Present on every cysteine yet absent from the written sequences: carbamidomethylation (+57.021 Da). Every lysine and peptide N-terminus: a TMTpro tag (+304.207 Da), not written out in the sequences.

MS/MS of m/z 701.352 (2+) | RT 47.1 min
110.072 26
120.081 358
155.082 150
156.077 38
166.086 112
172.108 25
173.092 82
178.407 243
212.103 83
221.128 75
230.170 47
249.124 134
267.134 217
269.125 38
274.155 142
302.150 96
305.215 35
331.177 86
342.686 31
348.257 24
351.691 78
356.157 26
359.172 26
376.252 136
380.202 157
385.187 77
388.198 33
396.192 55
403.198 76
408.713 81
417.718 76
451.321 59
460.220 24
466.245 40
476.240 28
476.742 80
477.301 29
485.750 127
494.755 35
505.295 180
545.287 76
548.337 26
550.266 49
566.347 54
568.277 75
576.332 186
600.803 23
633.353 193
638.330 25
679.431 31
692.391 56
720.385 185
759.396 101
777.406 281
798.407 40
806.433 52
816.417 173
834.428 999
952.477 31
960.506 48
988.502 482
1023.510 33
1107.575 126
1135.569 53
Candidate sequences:
#1 AEAGSGGPGFTF [firm, 99%]
PTMs: only the fixed ones
Formula: C57[13C]7H93N13[15N]2O20
Calculated monoisotopic mass: 1400.6897 Da
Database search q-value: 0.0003
Protein match: DnaJ homolog subfamily B member 2 (DNAJB2, P25686)
Organism: Homo sapiens
Precursor neutral mass: 1400.689 Da
Termini: one end was not made by the enzyme
Identified fragments:
120.081 imm. F
155.082 int(GP)
166.086 y1
212.103 int(GGP)
249.124 y2-H2O
267.134 y2
269.125 int(GGPG)
302.150 int(PGF)
305.215 tag ion
348.257 a1
359.172 int(GPGF)
376.252 b1
396.192 y3-H2O
403.198 int(PGFT)
477.301 a2
505.295 b2
548.337 a3
550.266 y5-H2O
568.277 y5
576.332 b3
633.353 b4
692.391 a5
720.385 b5
759.396 b6-H2O
777.406 b6
806.433 a7
816.417 b7-H2O
834.428 b7
960.506 a9
988.502 b9
1107.575 a10
1135.569 b10

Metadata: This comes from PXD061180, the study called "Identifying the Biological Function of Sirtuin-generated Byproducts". The sample was sourced from Homo sapiens. The study asks whether O-acetyl-ADP-ribose, a byproduct of sirtuin deacetylation, and related metabolites bind proteins. HCT116 cell lysates were treated with water or each metabolite, heated over a temperature gradient, and the soluble proteome was quantified in one TMTpro multiplex using a proteome integral solubility (PISA) assay. The runs are basic reversed-phase fractions of that single multiplex. Experimental condition: strain: HCT116; material: cell lysate; extract: soluble fraction after 48-58 °C heat gradient; multiplexed treatments: water control, O-acetyl-ADP-ribose, ADP-ribose, nicotinamide, NAD, AMP (1 mM each). Peptides were generated by digestion with trypsin. Note that the data were acquired on Orbitrap Fusion Lumos with HCD fragmentation.